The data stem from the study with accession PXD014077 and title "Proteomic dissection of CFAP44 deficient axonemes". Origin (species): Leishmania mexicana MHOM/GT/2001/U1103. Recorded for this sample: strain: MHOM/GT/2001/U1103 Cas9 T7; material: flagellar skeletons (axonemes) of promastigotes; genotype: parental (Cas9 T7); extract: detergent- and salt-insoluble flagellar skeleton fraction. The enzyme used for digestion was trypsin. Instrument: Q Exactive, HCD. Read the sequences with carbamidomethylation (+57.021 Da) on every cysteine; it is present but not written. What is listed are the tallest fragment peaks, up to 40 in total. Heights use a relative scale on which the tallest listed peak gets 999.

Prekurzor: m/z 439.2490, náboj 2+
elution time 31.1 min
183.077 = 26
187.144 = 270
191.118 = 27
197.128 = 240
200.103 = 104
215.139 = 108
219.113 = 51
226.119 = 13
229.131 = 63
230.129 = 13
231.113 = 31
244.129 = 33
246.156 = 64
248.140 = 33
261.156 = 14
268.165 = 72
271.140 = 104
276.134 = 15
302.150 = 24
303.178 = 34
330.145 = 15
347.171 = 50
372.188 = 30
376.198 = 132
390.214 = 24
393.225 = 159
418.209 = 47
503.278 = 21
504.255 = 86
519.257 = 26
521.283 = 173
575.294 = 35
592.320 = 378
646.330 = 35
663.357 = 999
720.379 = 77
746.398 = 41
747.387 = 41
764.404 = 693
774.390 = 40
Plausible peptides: {"ITAAQFAR": 0.99}
Modified residues: none
Precursor error: +1.9 ppm
Backbone bonds with an ion: 6 of 7
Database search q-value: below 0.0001
Protein: EF-hand domain-containing protein (LMXM_11_0810, E9ANM5)
Protein positions: 41-48
Protein's organism: Leishmania mexicana
Stretches of unproven order: A7-R8
Peak labels:
187.14	a2
191.12	FA-28 internal
197.13	b2-18
200.10	AQ internal
215.14	b2
219.11	FA internal
226.12	TAA-18 internal
229.13	y2-17
244.13	TAA internal
246.16	y2
248.14	QF-28 internal
268.17	b3-18
271.14	AAQ internal
276.13	QF internal
347.17	AQF internal
372.19	TAAQ internal
376.20	y3-17
393.23	y3
418.21	AAQF internal
504.26	y4-17
521.28	y4
575.29	y5-17
592.32	y5
646.33	y6-17
663.36	y6
746.40	y7-18
764.40	y7